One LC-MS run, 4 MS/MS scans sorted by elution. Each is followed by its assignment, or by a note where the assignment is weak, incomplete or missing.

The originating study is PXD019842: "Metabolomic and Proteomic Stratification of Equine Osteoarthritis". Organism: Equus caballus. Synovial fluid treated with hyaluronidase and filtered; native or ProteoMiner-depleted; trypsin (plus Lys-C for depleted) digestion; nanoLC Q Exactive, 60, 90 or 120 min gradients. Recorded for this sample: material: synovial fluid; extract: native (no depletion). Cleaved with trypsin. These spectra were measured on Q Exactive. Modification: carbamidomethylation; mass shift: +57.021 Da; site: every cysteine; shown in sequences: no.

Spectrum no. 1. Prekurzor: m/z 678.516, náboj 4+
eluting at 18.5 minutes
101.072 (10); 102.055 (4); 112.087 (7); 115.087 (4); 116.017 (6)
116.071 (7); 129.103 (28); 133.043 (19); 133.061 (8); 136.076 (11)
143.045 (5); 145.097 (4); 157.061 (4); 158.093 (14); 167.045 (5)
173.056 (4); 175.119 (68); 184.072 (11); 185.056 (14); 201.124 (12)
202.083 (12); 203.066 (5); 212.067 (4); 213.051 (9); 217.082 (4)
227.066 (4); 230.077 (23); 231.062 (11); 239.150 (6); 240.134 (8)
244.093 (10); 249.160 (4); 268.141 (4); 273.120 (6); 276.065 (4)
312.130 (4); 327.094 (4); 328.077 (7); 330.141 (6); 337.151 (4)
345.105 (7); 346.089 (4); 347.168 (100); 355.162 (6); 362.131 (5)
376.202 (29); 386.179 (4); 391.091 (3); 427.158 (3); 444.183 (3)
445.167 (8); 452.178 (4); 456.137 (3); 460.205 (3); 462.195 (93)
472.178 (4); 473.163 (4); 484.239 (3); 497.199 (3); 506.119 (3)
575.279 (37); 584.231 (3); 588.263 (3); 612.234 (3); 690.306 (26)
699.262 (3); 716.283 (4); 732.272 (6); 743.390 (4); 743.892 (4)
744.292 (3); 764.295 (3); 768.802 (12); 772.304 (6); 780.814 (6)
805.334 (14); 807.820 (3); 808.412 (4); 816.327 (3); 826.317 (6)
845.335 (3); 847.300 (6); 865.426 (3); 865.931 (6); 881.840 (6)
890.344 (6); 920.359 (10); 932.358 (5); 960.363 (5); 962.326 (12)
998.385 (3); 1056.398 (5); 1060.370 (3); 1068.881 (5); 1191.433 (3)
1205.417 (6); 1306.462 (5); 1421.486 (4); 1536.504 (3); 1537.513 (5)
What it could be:
1. NDDQKDTDQDGRGDACDDDIDGDR (confidence 99%)
Calculated monoisotopic mass: 2710.0281 Da
Share of listed intensity explained: 67%
Stretches of unproven order: N1-D2, K5-D6, T7-D8, G11-D14, G22-D23
What each peak is: 101.072 [immonium Q], 112.087 [immonium R-NH3], 133.043 [immonium C(cam)], 158.093 [y1-NH3], 173.056 [int. DG], 175.119 [y1], 202.083 [a2], 203.066 [int. DD-CO], 212.067 [b2-H2O], 213.051 [b2-NH3], 217.082 [int. DT], 230.077 [b2], 231.062 [int. DD], 244.093 [int. DQ], 273.120 [y2-NH3], 276.065 [int. CD], 327.094 [b3-H2O], 328.077 [b3-NH3], 330.141 [y3-NH3], 345.105 [b3], 346.089 [int. DDD], 347.168 [y3], 386.179 [int. DGRG], 391.091 [int. CDD], 444.183 [y4-H2O], 445.167 [y4-NH3], 456.137 [b4-NH3], 460.205 [int. KDTD], 462.195 [y4], 473.163 [b4], 506.119 [int. CDDD], 575.279 [y5], 584.231 [b5-NH3], 690.306 [y6], 699.262 [b6-NH3], 716.283 [b6], 768.802 [y14^2+], 772.304 [b14-NH3^2+], 780.814 [b14^2+], 805.334 [y7], 807.820 [b15-NH3^2+], 816.327 [b15^2+], 826.317 [y15^2+], 881.840 [y16-NH3^2+], 890.344 [y16^2+], 920.359 [y8], 932.358 [b8], 998.385 [y18^2+], 1060.370 [b19-NH3^2+], 1068.881 [b19^2+]

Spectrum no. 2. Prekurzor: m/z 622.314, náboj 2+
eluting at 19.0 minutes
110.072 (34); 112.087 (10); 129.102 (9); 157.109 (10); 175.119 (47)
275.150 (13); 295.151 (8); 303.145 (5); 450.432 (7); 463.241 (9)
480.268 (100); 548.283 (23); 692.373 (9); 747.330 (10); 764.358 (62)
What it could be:
1. RYIDTDPAHR (confidence 90%)
Calculated monoisotopic mass: 1242.6105 Da
Share of listed intensity explained: 89%
Stretches of unproven order: R1-D4, T5-D6, P7-H9
What each peak is: 110.072 [immonium H], 112.087 [immonium R-NH3], 157.109 [y1-H2O], 175.119 [y1], 295.151 [y2-NH3], 303.145 [b2-NH3], 463.241 [y4-NH3], 480.268 [y4], 548.283 [b4], 747.330 [b6-NH3], 764.358 [b6]

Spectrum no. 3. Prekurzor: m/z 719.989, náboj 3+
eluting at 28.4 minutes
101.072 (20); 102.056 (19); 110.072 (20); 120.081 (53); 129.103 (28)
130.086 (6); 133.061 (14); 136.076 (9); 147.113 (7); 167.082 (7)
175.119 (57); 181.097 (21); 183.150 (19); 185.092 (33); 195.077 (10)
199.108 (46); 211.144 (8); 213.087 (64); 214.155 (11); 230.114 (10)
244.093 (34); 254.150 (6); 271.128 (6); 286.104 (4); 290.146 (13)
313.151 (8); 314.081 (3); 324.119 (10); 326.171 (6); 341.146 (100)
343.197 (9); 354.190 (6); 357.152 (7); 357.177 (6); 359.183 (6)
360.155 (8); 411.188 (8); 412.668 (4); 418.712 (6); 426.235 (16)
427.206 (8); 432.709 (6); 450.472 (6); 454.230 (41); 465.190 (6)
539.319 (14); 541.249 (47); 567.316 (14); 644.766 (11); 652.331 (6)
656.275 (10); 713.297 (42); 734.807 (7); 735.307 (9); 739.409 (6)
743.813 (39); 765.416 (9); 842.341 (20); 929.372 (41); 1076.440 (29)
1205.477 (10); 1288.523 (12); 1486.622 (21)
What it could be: unassigned

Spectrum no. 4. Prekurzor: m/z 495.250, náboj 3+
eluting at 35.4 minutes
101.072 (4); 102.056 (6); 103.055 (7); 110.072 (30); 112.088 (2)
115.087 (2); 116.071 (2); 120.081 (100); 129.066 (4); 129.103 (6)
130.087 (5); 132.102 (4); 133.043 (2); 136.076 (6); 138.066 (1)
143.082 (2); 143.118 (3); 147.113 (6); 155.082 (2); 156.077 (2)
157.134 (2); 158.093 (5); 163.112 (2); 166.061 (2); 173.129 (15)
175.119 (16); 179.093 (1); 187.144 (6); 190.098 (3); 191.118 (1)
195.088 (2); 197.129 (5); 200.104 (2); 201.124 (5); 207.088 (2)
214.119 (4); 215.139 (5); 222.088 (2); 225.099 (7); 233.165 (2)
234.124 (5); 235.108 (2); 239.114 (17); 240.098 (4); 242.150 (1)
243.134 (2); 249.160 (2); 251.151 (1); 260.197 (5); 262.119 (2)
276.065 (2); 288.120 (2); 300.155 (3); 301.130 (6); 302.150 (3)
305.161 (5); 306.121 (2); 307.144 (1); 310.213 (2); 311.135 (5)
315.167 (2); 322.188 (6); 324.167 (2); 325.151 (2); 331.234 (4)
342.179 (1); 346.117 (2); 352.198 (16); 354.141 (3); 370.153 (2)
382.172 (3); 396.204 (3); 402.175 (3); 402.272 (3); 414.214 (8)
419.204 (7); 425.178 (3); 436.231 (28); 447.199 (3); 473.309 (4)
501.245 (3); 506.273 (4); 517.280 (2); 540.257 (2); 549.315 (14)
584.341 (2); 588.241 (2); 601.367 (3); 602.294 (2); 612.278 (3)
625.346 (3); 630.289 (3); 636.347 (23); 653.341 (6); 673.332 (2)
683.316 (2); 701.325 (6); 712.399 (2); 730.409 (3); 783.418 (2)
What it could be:
1. LYHSEAFSINFR (confidence 98%)
Calculated monoisotopic mass: 1482.7256 Da
Share of listed intensity explained: 62%
Stretches of unproven order: L1-H3
What each peak is: 102.056 [immonium E], 110.072 [immonium H], 112.088 [immonium R-NH3], 120.081 [immonium F], 136.076 [immonium Y], 158.093 [y1-NH3], 173.129 [int. SI-CO], 175.119 [y1], 201.124 [int. SI], 207.088 [int. HS-H2O], 225.099 [int. HS], 234.124 [int. NF-CO], 235.108 [int. FS], 249.160 [a2], 262.119 [int. NF], 288.120 [int. SEA], 301.130 [int. YH], 305.161 [y2-NH3], 315.167 [int. SIN], 322.188 [y2], 354.141 [int. HSE], 396.204 [b3-H2O], 414.214 [b3], 419.204 [y3-NH3], 425.178 [int. HSEA], 436.231 [y3], 501.245 [b4], 549.315 [y4], 602.294 [a5], 612.278 [b5-H2O], 630.289 [b5], 636.347 [y5], 673.332 [a6], 683.316 [b6-H2O], 701.325 [b6], 783.418 [y6]